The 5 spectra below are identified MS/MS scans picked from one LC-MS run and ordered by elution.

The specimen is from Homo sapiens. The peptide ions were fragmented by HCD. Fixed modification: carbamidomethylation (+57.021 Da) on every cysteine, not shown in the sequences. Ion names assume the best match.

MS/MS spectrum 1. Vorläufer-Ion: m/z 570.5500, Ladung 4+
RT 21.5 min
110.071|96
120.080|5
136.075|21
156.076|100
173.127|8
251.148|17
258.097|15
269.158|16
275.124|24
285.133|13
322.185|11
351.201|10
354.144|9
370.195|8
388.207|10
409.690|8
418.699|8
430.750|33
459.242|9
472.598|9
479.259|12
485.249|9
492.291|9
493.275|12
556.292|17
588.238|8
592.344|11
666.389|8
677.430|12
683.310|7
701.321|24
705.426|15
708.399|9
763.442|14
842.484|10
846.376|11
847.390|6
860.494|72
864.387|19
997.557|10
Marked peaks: 156.076 = y1 +H; 269.158 = y2 +L; 666.389 = y6; 763.442 = y7 +P; 860.494 = y8 +P; 430.750 = y8++; 997.557 = y9 +H; 708.399 = y13++; 472.598 = y13+++; 485.249 = b4; 701.321 = b6 +TD; 864.387 = b7 +Y; 251.148 = y2-H2O; 492.291 = y4-H2O; 493.275 = y4-NH3; 592.344 = y5-NH3; 683.310 = b6-H2O; 846.376 = b7-H2O; 173.127 = a2; 275.124 = int(HH); 285.133 = int(FH); 322.185 = int(ALH); 351.201 = int(PPGV); 388.207 = int(LHH); 459.242 = int(ALHH); 479.259 = int(PPGVQ); 556.292 = int(PALHH); 110.071 = Imm-H; 120.080 = Imm-F; 136.075 = Imm-Y
Best candidate: LSFHTDYPALHHPPGVQLLH (fairly confident)
Monoisotopic mass: 2278.1647 Da
Precursor error: +2.7 ppm
Cleavages seen: 9 of 19

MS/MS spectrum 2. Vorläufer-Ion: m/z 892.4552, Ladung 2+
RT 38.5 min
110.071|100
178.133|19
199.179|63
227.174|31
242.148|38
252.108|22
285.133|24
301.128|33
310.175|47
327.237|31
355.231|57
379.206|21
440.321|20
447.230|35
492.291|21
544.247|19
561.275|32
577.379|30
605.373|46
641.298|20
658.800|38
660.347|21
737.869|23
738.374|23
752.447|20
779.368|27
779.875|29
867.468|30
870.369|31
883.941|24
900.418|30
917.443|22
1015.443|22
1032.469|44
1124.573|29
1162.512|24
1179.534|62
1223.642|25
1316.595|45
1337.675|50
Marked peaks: 310.175 = y2 +YK; 447.230 = y3 +H; 561.275 = y4 +N; 660.347 = y5 +V; 917.443 = y7 +QE; 1032.469 = y8 +D; 1179.534 = y9 +F; 1316.595 = y10 +H; 658.800 = y10++; 779.368 = y13++ +AGL; 227.174 = b2 +II; 355.231 = b4 +AG; 605.373 = b6 +LH; 752.447 = b7 +F; 867.468 = b8 +D; 1124.573 = b10 +QE; 1223.642 = b11 +V; 1337.675 = b12 +N; 737.869 = b13++ +H; 544.247 = y4-NH3; 900.418 = y7-NH3; 1015.443 = y8-NH3; 1162.512 = y9-NH3; 199.179 = a2; 327.237 = a4; 577.379 = a6; 883.941 = prec-NH3++; 242.148 = int(IAG); 252.108 = int(NH); 285.133 = int(HF); 301.128 = int(HY); 379.206 = int(AGLH); 110.071 = Imm-H; 738.374 = b13++ isotope; 779.875 = y13++ isotope
Best candidate: IIAGLHFDQEVNHYK (confident)
Monoisotopic mass: 1782.9053 Da
Precursor error: -5.3 ppm
Cleavages seen: 10 of 14

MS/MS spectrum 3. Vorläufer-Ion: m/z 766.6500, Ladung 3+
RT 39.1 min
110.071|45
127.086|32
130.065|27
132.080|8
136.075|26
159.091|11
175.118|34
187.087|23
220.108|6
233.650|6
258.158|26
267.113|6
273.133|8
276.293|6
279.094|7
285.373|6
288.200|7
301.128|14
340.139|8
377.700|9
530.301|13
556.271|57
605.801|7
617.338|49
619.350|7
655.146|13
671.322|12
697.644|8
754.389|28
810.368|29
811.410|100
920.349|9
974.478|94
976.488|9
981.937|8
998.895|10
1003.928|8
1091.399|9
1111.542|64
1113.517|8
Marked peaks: 175.118 = y1 +R; 288.200 = y2 +L; 530.301 = y4 +NQ; 617.338 = y5 +S; 754.389 = y6 +H; 377.700 = y6++; 811.410 = y7 +G; 974.478 = y8 +Y; 1111.542 = y9 +H; 556.271 = y9++; 605.801 = y10++ +V; 671.322 = y11++ +M; 810.368 = y13++ +YD; 273.133 = int(HY-CO); 279.094 = int(YD); 301.128 = int(HY); 110.071 = Imm-H; 136.075 = Imm-Y; 159.091 = Imm-W
Best candidate: WCDGCYDMVHYGHSNQLR (fairly confident)
Monoisotopic mass: 2296.9201 Da
Precursor error: +3.5 ppm
Cleavages seen: 11 of 17

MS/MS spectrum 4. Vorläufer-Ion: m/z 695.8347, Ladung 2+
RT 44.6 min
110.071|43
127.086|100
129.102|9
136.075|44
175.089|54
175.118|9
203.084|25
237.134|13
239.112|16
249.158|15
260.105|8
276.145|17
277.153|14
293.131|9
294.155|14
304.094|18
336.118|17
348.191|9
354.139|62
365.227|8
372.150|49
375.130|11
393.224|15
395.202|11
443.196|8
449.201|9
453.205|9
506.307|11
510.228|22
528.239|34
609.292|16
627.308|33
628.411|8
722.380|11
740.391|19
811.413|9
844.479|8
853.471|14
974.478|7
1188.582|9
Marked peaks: 372.150 = y3 +HTD; 528.239 = y5 +GV; 627.308 = y6 +V; 740.391 = y7 +I; 853.471 = y8 +L; 1188.582 = y11 +GDY; 203.084 = b2 +AM; 260.105 = b3 +G; 375.130 = b4 +D; 354.139 = y3-H2O; 453.205 = y4-H2O; 510.228 = y5-H2O; 609.292 = y6-H2O; 722.380 = y7-H2O; 175.089 = a2; 237.134 = int(VH); 239.112 = int(HT); 249.158 = int(YL-CO); 277.153 = int(YL); 294.155 = int(GVH); 304.094 = int(MGD); 336.118 = int(GDY); 393.224 = int(VGVH); 395.202 = int(GVHT); 449.201 = int(GDYL); 110.071 = Imm-H; 136.075 = Imm-Y
Best candidate: AMGDYLIVGVHTD (confident)
Monoisotopic mass: 1389.6599 Da
Precursor error: -3.6 ppm
Cleavages seen: 8 of 12

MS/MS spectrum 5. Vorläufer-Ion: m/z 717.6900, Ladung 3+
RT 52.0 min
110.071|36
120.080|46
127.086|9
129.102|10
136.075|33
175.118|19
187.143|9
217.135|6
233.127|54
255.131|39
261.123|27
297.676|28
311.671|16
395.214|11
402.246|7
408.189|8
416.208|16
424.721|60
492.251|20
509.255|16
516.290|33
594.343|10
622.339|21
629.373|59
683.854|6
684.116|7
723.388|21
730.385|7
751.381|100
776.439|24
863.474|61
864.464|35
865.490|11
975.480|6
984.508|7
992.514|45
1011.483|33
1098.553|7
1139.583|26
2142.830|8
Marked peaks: 175.118 = y1 +R; 402.246 = y3 +NL; 516.290 = y4 +N; 629.373 = y5 +I; 776.439 = y6 +F; 863.474 = y7 +S; 992.514 = y8 +E; 1139.583 = y9 +F; 395.214 = b3 +RTH; 509.255 = b4 +N; 255.131 = b4++; 622.339 = b5 +L; 311.671 = b5++; 751.381 = b6 +E; 424.721 = b7++ +P; 1011.483 = b8 +Y; 975.480 = y8-NH3; 416.208 = b7-NH3++; 594.343 = a5; 723.388 = a6; 233.127 = int(PY-CO); 261.123 = int(PY); 408.189 = int(PYF); 110.071 = Imm-H; 120.080 = Imm-F; 136.075 = Imm-Y
Best candidate: RTHNLEPYFESFINNLR isolated at M+1 (fairly confident)
Monoisotopic mass: 2149.0705 Da
Cleavages seen: 13 of 16